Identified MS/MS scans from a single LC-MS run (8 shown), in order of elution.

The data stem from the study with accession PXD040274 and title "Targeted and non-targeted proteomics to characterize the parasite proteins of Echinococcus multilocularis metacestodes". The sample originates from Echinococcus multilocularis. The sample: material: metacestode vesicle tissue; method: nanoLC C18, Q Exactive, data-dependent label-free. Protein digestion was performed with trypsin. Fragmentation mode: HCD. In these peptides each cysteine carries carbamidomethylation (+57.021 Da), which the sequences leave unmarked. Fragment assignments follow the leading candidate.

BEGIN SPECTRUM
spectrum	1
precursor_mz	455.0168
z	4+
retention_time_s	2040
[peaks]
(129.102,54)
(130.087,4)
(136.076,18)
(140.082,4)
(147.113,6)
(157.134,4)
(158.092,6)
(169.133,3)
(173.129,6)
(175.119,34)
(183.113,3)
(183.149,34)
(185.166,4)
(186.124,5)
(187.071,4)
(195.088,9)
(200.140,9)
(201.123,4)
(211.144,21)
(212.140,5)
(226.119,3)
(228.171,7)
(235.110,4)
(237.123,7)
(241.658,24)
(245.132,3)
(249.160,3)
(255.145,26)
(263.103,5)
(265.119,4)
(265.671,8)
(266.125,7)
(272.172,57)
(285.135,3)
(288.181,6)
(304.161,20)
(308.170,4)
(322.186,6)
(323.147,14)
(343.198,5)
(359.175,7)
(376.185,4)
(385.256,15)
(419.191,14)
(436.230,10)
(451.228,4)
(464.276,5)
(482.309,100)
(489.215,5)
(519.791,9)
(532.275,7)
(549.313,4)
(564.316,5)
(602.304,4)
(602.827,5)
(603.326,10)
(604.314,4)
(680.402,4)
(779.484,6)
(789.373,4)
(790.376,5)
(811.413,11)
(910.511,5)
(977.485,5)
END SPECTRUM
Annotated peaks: 175.119 is y(1), 272.172 is y(2), 385.256 is y(3), 482.309 is y(4), 241.658 is y(4)++, 779.484 is y(7), 228.171 is b(2), 343.198 is b(3), 910.511 is b(8), 519.791 is b(9)++, 158.092 is y(1)-NH3, 255.145 is y(2)-NH3, 211.144 is b(2)-NH3, 237.123 is b(4)-NH3++, 602.827 is b(11)-H2O++, 173.129 is SL-CO internal, 183.113 is SL-H2O internal, 195.088 is GH internal, 201.123 is SL internal, 226.119 is QP internal, 235.110 is DF-CO internal, 263.103 is DF internal, 266.125 is HQ internal, 308.170 is LGH internal, 323.147 is GHQ internal, 376.185 is DFL internal, 436.230 is LGHQ internal
ID: VKDFLLGHQPSLPLPR
Confidence in the match: 0.99
Chemical formula: C85H137N23O21
Precursor mass error: +1.2 ppm
Share of listed intensity explained: 56%
Cleavages seen: 8 of 15
Protein's organism: Echinococcus multilocularis
Likely also present: IMNVIGEAIDER (3+, m/z 453.90): 245.132 is b(2), 304.161 is y(2), 359.175 is b(3), 419.191 is y(3), 532.275 is y(4), 789.373 is y(7)

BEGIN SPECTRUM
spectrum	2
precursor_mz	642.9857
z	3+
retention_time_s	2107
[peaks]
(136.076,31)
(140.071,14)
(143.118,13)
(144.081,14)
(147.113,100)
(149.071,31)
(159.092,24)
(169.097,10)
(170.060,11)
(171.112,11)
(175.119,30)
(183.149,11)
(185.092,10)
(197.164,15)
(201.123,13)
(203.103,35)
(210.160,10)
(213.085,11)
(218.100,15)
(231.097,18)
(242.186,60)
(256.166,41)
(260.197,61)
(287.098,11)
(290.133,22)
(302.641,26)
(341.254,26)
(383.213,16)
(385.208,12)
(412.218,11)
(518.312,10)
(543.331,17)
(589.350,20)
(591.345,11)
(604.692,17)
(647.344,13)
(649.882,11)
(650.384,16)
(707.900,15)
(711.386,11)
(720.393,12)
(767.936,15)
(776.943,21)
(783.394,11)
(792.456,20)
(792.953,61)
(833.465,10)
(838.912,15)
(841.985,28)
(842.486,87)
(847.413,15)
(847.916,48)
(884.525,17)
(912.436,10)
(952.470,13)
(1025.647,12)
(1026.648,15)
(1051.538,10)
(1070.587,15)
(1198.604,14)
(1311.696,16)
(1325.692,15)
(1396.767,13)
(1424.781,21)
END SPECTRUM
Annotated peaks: 147.113 is y(1), 952.470 is y(8), 1051.538 is y(9), 1198.604 is y(10), 290.133 is a(2), 136.076 is imm Y, 159.092 is imm W
ID: WMPDKAFVDAQQSLYK
Confidence in the match: 0.90
Chemical formula: C89H131N21O25S
Precursor mass error: +0.4 ppm
Share of listed intensity explained: 16%
Cleavages seen: 4 of 15
Protein's organism: Echinococcus multilocularis

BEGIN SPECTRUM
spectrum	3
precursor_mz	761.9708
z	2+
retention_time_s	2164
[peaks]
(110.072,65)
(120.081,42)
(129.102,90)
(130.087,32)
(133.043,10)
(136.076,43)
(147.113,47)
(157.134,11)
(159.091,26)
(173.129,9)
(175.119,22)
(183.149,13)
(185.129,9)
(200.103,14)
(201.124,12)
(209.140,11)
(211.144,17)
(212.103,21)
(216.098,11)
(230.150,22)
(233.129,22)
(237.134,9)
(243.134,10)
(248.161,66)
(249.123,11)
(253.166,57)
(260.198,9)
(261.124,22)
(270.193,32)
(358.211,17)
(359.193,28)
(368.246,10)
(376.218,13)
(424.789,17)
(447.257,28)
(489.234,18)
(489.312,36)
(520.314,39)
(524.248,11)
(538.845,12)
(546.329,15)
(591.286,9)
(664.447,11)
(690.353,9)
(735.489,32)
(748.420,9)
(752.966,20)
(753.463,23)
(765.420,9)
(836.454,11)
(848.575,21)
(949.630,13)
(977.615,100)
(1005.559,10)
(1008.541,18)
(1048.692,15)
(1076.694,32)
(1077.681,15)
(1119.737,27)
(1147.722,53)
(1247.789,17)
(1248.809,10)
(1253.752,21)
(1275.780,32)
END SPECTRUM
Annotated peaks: 147.113 is y(1), 248.161 is y(2), 376.218 is y(3), 447.257 is y(4), 546.329 is y(5), 1253.752 is y(12), 270.193 is b(2), 664.447 is b(6), 735.489 is b(7), 368.246 is b(7)++, 848.575 is b(8), 424.789 is b(8)++, 977.615 is b(9), 489.312 is b(9)++, 538.845 is b(10)++, 1147.722 is b(11), 1275.780 is b(12), 129.102 is y(1)-H2O, 130.087 is y(1)-NH3, 230.150 is y(2)-H2O, 358.211 is y(3)-H2O, 359.193 is y(3)-NH3, 253.166 is b(2)-NH3, 1247.789 is a(12), 752.966 is parent-H2O++, 753.463 is parent-NH3++, 157.134 is LA-CO internal, 183.149 is PL-CO internal, 185.129 is LA internal, 200.103 is AQ internal, 211.144 is PL internal, 243.134 is LE internal
ID: IRPLLAALEVAQTK
Confidence in the match: 0.99
Chemical formula: C69H123N19O19
Precursor mass error: +1.8 ppm
Share of listed intensity explained: 61%
Cleavages seen: 9 of 13
Protein's organism: Echinococcus multilocularis

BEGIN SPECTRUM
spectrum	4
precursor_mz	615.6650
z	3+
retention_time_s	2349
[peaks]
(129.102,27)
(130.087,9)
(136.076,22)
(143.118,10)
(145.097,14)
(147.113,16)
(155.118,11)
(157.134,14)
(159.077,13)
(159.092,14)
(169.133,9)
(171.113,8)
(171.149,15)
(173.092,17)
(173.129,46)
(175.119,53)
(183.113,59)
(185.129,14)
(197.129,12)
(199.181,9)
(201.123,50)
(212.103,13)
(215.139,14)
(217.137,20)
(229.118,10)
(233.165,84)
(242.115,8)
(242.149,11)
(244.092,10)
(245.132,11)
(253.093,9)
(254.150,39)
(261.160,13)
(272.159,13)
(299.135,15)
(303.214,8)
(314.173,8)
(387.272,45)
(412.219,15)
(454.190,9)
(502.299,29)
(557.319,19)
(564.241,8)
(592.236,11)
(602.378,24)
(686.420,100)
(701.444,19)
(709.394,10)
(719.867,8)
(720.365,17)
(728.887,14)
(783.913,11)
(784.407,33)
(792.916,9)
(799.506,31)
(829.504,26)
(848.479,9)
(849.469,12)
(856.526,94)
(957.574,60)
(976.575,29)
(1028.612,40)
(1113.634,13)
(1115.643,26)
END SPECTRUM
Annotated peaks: 147.113 is y(1), 303.214 is y(2), 602.378 is y(4), 701.444 is y(5), 829.504 is y(6), 976.575 is y(7), 1113.634 is y(8), 557.319 is y(8)++, 728.887 is y(11)++, 792.916 is y(12)++, 849.469 is y(13)++, 261.160 is b(2), 129.102 is y(1)-H2O, 130.087 is y(1)-NH3, 783.913 is y(12)-H2O++, 784.407 is y(12)-NH3++, 233.165 is a(2), 159.092 is imm W
ID: FLQDLDHFQVWLRK
Confidence in the match: 0.99
Chemical formula: C88H129N23O21
Precursor mass error: -0.1 ppm
Share of listed intensity explained: 26%
Cleavages seen: 10 of 13
Protein's organism: Echinococcus multilocularis
Likely also present: LSATGLALDLVR (2+, m/z 614.87): 175.119 is y(1), 201.123 is b(2), 272.159 is b(3), 387.272 is y(3), 502.299 is y(4), 686.420 is y(6), 799.506 is y(7), 856.526 is y(8), 957.574 is y(9), 1028.612 is y(10), 1115.643 is y(11)

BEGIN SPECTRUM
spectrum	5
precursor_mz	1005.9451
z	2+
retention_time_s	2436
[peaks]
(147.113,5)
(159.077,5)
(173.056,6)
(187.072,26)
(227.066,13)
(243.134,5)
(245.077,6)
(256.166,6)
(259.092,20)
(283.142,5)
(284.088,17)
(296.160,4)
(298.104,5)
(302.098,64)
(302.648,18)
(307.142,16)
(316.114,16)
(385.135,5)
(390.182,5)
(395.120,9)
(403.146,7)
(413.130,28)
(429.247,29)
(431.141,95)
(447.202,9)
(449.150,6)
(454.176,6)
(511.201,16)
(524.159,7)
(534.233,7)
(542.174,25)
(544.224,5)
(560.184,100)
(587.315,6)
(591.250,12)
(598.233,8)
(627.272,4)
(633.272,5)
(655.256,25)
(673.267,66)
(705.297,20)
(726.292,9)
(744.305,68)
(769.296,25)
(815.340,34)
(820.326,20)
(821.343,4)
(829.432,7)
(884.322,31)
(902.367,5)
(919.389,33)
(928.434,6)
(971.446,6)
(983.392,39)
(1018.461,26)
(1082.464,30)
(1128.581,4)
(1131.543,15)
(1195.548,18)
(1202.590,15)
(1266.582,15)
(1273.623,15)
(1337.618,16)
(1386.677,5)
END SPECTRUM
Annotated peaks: 147.113 is y(1), 307.142 is y(2), 454.176 is y(3), 511.201 is y(4), 598.233 is y(5), 655.256 is y(6), 769.296 is y(7), 884.322 is y(8), 983.392 is y(9), 1082.464 is y(10), 1195.548 is y(11), 390.182 is y(3)-CH4SO, 447.202 is y(4)-CH4SO, 534.233 is y(5)-CH4SO, 705.297 is y(7)-CH4SO, 820.326 is y(8)-CH4SO, 919.389 is y(9)-CH4SO, 1018.461 is y(10)-CH4SO, 1131.543 is y(11)-CH4SO
ID: (ac)-M(ox)AEEVTPLVVDNGSGM(ox)CK
Confidence in the match: 0.99
Chemical formula: C81H135N21O32S3
Precursor mass error: +0.6 ppm
Share of listed intensity explained: 30%
Cleavages seen: 11 of 17

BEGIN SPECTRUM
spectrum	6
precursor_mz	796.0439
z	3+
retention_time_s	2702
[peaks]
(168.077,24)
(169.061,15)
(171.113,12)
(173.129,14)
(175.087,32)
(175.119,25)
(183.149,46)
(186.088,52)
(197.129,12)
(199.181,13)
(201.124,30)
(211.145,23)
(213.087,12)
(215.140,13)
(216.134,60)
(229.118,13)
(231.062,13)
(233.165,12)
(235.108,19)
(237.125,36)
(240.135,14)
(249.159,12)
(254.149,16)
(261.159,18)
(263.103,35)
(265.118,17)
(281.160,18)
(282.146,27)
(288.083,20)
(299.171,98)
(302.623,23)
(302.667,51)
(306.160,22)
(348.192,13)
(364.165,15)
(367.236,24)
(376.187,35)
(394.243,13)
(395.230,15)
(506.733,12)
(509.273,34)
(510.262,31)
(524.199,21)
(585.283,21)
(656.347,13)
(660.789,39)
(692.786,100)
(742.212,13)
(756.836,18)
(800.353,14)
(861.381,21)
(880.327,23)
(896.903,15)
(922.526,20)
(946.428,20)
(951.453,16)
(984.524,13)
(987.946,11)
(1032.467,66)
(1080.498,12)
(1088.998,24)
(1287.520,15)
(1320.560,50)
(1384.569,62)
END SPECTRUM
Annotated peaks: 364.165 is y(3), 524.199 is y(4), 1287.520 is y(11), 1384.569 is y(12), 692.786 is y(12)++, 756.836 is y(13)++, 800.353 is y(14)++, 987.946 is y(17)++, 186.088 is b(2), 299.171 is b(3), 880.327 is y(8)-CH4SO, 660.789 is y(12)-CH4SO++, 168.077 is b(2)-H2O, 169.061 is b(2)-NH3, 281.160 is b(3)-H2O, 282.146 is b(3)-NH3, 394.243 is b(4)-H2O, 395.230 is b(4)-NH3, 509.273 is b(5)-H2O, 510.262 is b(5)-NH3, 656.347 is b(6)-H2O, 348.192 is FLS internal, 376.187 is LDF internal
ID: QGLLDFLSKPPFVM(ox)GSECCGK
Confidence in the match: 0.90
Chemical formula: C104H164N26O32S3
Precursor mass error: -2.9 ppm
Share of listed intensity explained: 43%
Cleavages seen: 9 of 20
Protein's organism: Echinococcus multilocularis

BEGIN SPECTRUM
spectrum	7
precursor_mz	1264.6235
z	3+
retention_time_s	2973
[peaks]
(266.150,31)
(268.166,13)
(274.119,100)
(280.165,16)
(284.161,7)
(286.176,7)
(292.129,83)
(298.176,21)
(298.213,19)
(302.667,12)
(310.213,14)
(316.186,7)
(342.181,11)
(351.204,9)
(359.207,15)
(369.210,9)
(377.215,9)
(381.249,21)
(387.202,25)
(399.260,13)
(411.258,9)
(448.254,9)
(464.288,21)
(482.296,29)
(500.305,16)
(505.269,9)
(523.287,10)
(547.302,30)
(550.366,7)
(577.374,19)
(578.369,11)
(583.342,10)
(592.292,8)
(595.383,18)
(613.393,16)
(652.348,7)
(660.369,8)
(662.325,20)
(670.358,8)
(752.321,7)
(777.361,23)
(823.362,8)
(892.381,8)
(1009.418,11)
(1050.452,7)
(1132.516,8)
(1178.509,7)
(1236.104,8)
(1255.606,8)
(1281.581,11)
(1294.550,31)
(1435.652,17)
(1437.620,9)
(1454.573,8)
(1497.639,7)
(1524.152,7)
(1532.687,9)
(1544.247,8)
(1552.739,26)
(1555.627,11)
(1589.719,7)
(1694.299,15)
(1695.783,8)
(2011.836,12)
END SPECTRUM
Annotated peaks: 505.269 is y(4), 592.292 is y(5), 752.321 is y(6), 823.362 is y(7), 1009.418 is y(9), 1294.550 is y(12), 1454.573 is y(13), 1555.627 is y(14), 2011.836 is y(19), 1552.739 is y(29)++, 1694.299 is y(32)++, 292.129 is b(3), 1544.247 is y(29)-NH3++, 274.119 is b(3)-H2O, 387.202 is b(4)-H2O, 670.358 is b(7)-H2O, 266.150 is PSV-H2O internal, 280.165 is SLP-H2O internal, 284.161 is PSV internal, 298.176 is SLP internal, 316.186 is TIT internal, 369.210 is VPTA internal, 583.342 is PTASIL internal
ID: GFSLPSVPTASILLFLHGQGTITCPSTGEACSQETK
Confidence in the match: 0.90
Chemical formula: C165H263N43O55S2
Precursor mass error: -1.6 ppm
Share of listed intensity explained: 48%
Cleavages seen: 12 of 35
Protein's organism: Echinococcus multilocularis

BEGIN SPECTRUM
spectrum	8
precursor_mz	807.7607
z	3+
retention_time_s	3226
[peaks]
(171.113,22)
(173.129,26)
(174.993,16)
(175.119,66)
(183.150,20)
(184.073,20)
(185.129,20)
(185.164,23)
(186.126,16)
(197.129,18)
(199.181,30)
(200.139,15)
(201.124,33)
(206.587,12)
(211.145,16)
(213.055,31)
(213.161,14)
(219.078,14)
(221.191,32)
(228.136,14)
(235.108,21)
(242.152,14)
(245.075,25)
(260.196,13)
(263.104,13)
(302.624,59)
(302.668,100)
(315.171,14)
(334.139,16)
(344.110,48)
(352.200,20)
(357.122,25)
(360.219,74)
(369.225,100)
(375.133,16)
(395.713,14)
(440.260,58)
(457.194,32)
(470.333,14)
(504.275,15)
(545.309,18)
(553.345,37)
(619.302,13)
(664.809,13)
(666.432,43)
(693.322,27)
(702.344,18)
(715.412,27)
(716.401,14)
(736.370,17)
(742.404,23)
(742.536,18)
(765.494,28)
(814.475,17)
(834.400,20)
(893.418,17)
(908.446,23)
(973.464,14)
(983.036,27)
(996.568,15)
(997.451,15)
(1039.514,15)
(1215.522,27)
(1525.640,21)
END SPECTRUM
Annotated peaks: 175.119 is y(1), 369.225 is y(3), 440.260 is y(4), 553.345 is y(5), 666.432 is y(6), 765.494 is y(7), 983.036 is y(19)++, 344.110 is b(3), 457.194 is b(4), 1215.522 is b(11), 664.809 is b(12)++, 693.322 is b(13)++, 352.200 is y(3)-NH3, 242.152 is IGA internal
ID: (ac)-GDEISADERAEIGASLVLLAPPR
Confidence in the match: 0.99
Chemical formula: C104H173N29O37
Precursor mass error: +2.3 ppm
Share of listed intensity explained: 33%
Cleavages seen: 11 of 22
Protein's organism: Echinococcus multilocularis